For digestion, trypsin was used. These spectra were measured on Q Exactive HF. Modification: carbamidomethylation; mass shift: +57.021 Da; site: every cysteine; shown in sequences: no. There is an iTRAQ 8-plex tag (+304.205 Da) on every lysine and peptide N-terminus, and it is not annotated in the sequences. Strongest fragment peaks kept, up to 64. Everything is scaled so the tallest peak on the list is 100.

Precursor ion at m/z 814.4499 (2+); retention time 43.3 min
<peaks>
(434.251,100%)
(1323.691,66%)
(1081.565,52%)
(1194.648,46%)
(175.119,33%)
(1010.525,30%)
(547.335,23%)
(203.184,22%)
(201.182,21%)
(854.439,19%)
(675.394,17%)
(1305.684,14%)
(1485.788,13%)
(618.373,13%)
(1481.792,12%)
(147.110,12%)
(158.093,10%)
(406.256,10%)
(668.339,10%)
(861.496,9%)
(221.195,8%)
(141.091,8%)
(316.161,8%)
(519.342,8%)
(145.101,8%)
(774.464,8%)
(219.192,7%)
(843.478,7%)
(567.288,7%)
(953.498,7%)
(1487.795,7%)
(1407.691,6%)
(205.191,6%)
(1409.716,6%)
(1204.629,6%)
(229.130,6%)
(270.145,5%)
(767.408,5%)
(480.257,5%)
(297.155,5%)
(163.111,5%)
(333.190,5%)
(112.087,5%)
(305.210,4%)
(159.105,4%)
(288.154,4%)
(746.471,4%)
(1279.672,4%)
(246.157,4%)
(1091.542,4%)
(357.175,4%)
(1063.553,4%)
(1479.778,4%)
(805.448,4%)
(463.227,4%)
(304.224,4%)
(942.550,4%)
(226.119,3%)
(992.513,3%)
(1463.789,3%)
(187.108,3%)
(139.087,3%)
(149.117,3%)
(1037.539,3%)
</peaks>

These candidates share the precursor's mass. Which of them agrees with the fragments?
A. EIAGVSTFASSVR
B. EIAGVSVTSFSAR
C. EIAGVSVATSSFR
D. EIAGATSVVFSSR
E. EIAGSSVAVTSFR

EIAGVSVTSFSAR, choice B.

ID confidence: 0.99
Peak identities:
112.087: imm R-NH3
158.093: y1-NH3
175.119: y1
187.108: int. VS
229.130: y2-NH3
246.157: y2
270.145: int. SVT-H2O
288.154: int. SVT
305.210: tag ion
316.161: y3-NH3
333.190: y3
406.256: a1
434.251: b1
463.227: y4-NH3
480.257: y4
519.342: a2
547.335: b2
567.288: y5
618.373: b3
668.339: y6
675.394: b4
746.471: a5
767.408: y7
774.464: b5
805.448: p-H2O++
843.478: b6-H2O
854.439: y8
861.496: b6
942.550: b7-H2O
953.498: y9
992.513: y10-H2O
1010.525: y10
1063.553: y11-H2O
1081.565: y11
1194.648: y12